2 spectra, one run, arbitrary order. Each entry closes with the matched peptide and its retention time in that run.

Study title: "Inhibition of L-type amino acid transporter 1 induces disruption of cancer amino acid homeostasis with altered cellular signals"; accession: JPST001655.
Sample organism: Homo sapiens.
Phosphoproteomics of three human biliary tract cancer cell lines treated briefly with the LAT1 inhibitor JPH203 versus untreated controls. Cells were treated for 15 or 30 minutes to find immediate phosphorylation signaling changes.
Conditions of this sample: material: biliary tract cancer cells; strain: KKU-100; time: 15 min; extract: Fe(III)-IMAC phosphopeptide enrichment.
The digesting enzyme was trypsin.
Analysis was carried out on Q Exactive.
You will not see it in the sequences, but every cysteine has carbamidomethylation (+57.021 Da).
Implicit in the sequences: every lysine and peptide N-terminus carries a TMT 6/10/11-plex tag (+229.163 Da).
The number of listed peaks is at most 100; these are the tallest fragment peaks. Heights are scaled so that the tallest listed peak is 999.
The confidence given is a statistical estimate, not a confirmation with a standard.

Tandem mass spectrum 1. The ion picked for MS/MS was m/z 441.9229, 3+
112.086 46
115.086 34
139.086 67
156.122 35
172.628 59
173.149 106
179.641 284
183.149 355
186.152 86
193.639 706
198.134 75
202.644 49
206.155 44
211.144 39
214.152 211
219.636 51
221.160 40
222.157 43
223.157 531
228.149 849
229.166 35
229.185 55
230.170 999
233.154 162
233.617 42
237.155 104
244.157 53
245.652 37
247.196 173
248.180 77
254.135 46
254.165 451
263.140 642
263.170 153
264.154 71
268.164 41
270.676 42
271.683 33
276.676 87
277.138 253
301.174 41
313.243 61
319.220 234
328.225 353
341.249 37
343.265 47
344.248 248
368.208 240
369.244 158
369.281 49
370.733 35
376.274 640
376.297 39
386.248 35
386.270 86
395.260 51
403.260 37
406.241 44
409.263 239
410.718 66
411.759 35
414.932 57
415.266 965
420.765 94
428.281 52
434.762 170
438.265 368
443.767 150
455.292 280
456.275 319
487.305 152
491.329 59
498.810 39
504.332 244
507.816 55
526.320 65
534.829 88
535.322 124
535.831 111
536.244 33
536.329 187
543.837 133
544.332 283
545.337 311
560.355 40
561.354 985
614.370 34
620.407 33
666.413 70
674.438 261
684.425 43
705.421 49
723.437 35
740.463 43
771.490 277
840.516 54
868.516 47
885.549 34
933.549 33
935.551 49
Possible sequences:
1. RS(ph)PLGQK, 0.99
Interpreted peaks:
  376.274 y1 +K
  504.332 y2 +Q
  561.354 y3 +G
  674.438 y4 +L
  771.490 y5 +P
  386.248 y5^2
  386.270 b1 +R
  193.639 b1^2
  277.138 b2^2 +S(ph)
  410.718 b5^2 +PLG
  487.305 y2-NH3
  244.157 y2-NH3^2
  544.332 y3-NH3
  840.516 y6-H3PO4
  455.292 b2-H3PO4
  536.244 b2-NH3
  228.149 b2-H3PO4^2
  276.676 b3-H3PO4^2
  409.263 p-H3PO4^3
  268.164 internal-PLG
  112.086 imm R-NH3
  230.170 whole tag
RT: 42.6 min

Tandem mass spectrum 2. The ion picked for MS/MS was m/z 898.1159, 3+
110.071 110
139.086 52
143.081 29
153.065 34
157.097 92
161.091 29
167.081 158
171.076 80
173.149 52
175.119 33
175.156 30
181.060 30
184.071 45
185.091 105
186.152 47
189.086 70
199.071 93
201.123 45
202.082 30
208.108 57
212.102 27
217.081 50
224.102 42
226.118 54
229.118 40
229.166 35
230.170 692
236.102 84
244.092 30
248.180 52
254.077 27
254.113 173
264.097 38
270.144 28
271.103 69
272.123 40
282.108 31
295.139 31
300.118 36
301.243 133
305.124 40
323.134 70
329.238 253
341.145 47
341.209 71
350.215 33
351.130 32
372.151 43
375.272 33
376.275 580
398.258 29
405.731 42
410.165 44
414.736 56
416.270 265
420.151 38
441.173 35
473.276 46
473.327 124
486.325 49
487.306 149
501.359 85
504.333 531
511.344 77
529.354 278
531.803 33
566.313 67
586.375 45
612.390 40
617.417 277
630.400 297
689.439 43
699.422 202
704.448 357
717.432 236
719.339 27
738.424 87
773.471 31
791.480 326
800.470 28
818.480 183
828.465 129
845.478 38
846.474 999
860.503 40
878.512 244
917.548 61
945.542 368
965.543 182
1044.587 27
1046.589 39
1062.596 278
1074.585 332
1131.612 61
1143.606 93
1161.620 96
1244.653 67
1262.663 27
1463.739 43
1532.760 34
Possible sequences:
1. VSITSEVESTSNS(ph)PSSSSLQK, 0.98
Interpreted peaks:
  376.275 y1 +K
  504.333 y2 +Q
  617.417 y3 +L
  704.448 y4 +S
  791.480 y5 +S
  878.512 y6 +S
  965.543 y7 +S
  1062.596 y8 +P
  531.803 y8^2
  329.238 b1 +V
  416.270 b2 +S
  529.354 b3 +I
  630.400 b4 +T
  717.432 b5 +S
  846.474 b6 +E
  945.542 b7 +V
  1074.585 b8 +E
  1161.620 b9 +S
  1262.663 b10 +T
  1463.739 b12 +SN
  486.325 y2-H2O
  487.306 y2-NH3
  773.471 y5-H2O
  860.503 y6-H2O
  1044.587 y8-H2O
  1131.612 y9-H3PO4
  566.313 y9-H3PO4^2
  398.258 b2-H2O
  511.344 b3-H2O
  612.390 b4-H2O
  699.422 b5-H2O
  828.465 b6-H2O
  1143.606 b9-H2O
  1244.653 b10-H2O
  1532.760 b13-H3PO4
  301.243 a1
  501.359 a3
  689.439 a5
  818.480 a6
  917.548 a7
  1046.589 a8
  157.097 internal-PS-CO
  161.091 internal-TS-CO
  167.081 internal-PS-H2O
  171.076 internal-TS-H2O
  184.071 internal-SN-H2O
  185.091 internal-PS
  189.086 internal-TS
  199.071 internal-SE-H2O
  201.123 internal-SI
  202.082 internal-SN
  217.081 internal-SE
  229.118 internal-EV
  254.113 internal-PSS-H2O
  272.123 internal-PSS
  230.170 whole tag
RT: 70.5 min